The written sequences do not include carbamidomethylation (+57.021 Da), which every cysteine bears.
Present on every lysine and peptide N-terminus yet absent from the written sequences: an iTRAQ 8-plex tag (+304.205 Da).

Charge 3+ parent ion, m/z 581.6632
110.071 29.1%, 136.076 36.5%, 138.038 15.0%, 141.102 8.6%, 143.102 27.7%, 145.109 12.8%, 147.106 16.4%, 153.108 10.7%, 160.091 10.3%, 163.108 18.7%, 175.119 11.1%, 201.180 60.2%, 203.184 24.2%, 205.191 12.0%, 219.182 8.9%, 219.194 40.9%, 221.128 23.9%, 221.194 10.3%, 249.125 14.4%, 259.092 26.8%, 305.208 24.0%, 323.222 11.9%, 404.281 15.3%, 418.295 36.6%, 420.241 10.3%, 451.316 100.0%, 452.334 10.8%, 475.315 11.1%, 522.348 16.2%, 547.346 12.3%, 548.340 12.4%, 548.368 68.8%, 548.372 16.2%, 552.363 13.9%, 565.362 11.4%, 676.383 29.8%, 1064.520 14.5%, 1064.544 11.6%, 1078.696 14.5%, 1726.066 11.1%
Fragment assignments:
451.316 → y1
548.372 → y2
418.295 → b1
547.346 → b2
676.383 → b3
1064.520 → b7-H2O
Proposed peptide: IEEFDGSLPK [0.99]
Formula: C65[13C]14H127N17[15N]2O24
Monoisotopic mass: 1741.9712 Da
Mass error: -2.0 ppm
Matched intensity: 24%
Backbone bonds with an ion: 5 of 9
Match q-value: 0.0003
Measured neutral mass: 1741.968 Da

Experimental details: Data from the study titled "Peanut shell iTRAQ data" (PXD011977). Sample from Arachis hypogaea. Experimental condition: run type: fraction series; material: shell; extract: high-pH reversed-phase peptide fraction; itraq channels: mixed treatment conditions. The protease used was trypsin. Spectra from TripleTOF 5600.